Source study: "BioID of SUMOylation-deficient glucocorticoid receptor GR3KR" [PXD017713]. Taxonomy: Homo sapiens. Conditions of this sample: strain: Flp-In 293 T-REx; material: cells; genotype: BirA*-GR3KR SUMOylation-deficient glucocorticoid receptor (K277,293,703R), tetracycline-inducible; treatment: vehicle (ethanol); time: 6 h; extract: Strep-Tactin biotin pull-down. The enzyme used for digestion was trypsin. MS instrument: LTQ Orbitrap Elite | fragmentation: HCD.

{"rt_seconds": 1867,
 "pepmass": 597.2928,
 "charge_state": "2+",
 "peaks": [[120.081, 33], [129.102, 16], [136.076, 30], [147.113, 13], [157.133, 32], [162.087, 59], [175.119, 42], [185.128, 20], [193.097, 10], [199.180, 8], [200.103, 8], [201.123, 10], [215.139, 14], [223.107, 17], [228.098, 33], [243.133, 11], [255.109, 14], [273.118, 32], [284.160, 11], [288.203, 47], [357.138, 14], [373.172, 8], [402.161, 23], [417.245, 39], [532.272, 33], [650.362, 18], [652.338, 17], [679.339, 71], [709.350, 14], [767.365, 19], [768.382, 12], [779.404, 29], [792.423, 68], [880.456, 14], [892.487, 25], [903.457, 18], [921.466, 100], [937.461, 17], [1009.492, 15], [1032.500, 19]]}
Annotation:
120.081	immonium F
175.119	y1+
215.139	internal-EL-CO
243.133	internal-EL
255.109	b2-H2O+
273.118	b2+
288.203	y2+
402.161	b3+
417.245	y3+
532.272	y4+
679.339	y5+
792.423	y6+
903.457	y7-H2O+
921.466	y7+
1032.500	y8-NH3+
Peptide matches:
1. [Carbamidomethyl]-SQELFDEIR (75%)